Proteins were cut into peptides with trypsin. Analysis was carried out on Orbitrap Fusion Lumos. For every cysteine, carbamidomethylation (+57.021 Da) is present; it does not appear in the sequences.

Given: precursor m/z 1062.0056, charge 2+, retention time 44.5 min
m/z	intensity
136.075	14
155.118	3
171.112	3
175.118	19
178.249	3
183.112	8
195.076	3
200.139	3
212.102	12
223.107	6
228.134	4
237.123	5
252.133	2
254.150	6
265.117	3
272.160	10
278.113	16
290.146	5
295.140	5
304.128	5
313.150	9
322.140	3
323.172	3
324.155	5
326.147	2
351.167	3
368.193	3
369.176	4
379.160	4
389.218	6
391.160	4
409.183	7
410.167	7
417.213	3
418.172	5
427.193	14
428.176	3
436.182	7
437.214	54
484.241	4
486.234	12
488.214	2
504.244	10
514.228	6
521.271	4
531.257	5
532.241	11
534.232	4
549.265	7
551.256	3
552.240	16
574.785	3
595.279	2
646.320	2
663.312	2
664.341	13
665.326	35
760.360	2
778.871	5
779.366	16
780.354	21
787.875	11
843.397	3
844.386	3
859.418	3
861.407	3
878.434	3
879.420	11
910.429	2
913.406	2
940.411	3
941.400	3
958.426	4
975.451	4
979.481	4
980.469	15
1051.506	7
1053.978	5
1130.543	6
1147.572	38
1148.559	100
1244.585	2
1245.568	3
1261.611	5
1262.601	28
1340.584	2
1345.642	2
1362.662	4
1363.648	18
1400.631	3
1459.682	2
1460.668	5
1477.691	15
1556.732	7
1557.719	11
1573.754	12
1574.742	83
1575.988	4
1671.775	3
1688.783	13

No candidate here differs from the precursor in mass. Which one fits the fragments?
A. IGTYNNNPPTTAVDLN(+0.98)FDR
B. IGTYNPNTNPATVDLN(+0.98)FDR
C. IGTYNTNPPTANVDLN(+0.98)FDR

B

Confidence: very high
Fragment annotation: 136.075 [Imm-Y], 171.112 [b2], 175.118 [y1], 212.102 [internal NP], 237.123 [internal TY-CO], 254.150 [b3-H2O], 265.117 [internal TY], 272.160 [b3], 278.113 [internal YN], 290.146 [y2], 295.140 [internal PNT-H2O], 304.128 [internal GTY-H2O], 313.150 [internal PNT], 322.140 [internal GTY], 326.147 [internal NPN], 379.160 [internal TYN], 417.213 [b4-H2O], 427.193 [internal NPNT], 436.182 [internal GTYN], 437.214 [y3], 484.241 [internal PATVD], 521.271 [a5], 531.257 [b5-H2O], 532.241 [b5-NH3], 534.232 [y4-H2O], 549.265 [b5], 552.240 [y4], 574.785 [y10++], 595.279 [internal PNTNPA], 646.320 [b6], 665.326 [y5], 760.360 [b7], 778.871 [y14-H2O++], 779.366 [y14-NH3++], 780.354 [y6], 787.875 [y14++], 843.397 [b8-H2O], 844.386 [b8-NH3], 861.407 [b8], 879.420 [y7], 958.426 [b9-NH3], 975.451 [b9], 980.469 [y8], 1051.506 [y9], 1130.543 [y10-H2O], 1148.559 [y10], 1244.585 [b12], 1245.568 [y11-NH3], 1262.601 [y11], 1345.642 [y12-H2O], 1363.648 [y12], 1459.682 [y13-H2O], 1460.668 [y13-NH3], 1477.691 [y13], 1556.732 [y14-H2O], 1557.719 [y14-NH3], 1574.742 [y14], 1688.783 [y15]